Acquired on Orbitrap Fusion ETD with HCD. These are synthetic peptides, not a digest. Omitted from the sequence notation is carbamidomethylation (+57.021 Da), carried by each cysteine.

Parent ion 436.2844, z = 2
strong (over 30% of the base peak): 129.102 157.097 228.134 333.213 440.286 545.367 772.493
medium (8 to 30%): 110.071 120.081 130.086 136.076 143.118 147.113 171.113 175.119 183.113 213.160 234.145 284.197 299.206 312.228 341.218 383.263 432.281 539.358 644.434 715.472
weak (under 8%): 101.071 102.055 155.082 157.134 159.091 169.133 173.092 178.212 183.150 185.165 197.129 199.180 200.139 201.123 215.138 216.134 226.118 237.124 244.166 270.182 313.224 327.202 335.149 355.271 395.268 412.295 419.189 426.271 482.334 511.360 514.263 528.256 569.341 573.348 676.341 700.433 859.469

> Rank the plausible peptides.
VGAVLVVSK
Assignment confidence: confident

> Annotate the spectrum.
147.113 (y1) | 234.145 (y2) | 333.213 (y3) | 432.281 (y4) | 545.367 (y5) | 644.434 (y6) | 715.472 (y7) | 772.493 (y8) | 157.097 (b2) | 228.134 (b3) | 327.202 (b4) | 440.286 (b5) | 539.358 (b6) | 130.086 (y1-NH3) | 216.134 (y2-H2O) | 129.102 (a2) | 200.139 (a3) | 299.206 (a4) | 412.295 (a5) | 511.360 (a6) | 143.118 (internal AV-CO) | 171.113 (internal AV) | 185.165 (internal VL-CO) | 213.160 (internal VL) | 284.197 (internal AVL) | 312.228 (internal VLV) | 341.218 (internal GAVL) | 383.263 (internal AVLV)